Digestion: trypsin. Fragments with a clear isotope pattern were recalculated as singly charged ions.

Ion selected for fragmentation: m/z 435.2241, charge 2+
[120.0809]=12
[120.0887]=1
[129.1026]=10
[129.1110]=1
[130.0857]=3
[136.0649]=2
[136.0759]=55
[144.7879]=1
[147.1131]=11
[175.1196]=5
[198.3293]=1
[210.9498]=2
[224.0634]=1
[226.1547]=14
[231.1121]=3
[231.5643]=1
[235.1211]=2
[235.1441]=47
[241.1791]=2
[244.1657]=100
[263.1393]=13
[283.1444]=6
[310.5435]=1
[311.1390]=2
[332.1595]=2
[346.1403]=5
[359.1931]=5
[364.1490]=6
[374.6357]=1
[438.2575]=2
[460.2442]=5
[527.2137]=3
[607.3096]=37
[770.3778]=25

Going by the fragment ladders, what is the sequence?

The precursor has m/z 435.2241 and charge 2+, which gives a neutral mass of 868.434 Da.

We read the y series from the C-terminus, starting from water plus a proton (19.018):
y1 147.1131: +128.0953 = K
y2 244.1657: +97.0526 = P
y3 359.1931: +115.0274 = D
y4 460.2442: +101.0511 = T
y5 607.3096: +147.0654 = F
y6 770.3778: +163.0682 = Y
What remains between the final y ion and the whole peptide (MH+)? 99.06 = V

Peptide match VYFTDPK; calc. mass 868.433 Da.

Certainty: secure
Assigned peaks:
* 244.1657 = y2
* 136.0759 = immonium Y
* 235.1441 = a2
* 607.3096 = y5
* 770.3778 = y6
* 226.1547 = y2-H2O
* 263.1393 = b2
* 120.0809 = immonium F
* 147.1131 = y1
* 129.1026 = y1-H2O
* 283.1444 = int. YF-CO
* 364.1490 = int. FTD
* 359.1931 = y3
* 460.2442 = y4
* 346.1403 = int. FTD-H2O
* 130.0857 = y1-NH3
* 527.2137 = int. YFTD
* 311.1390 = int. YF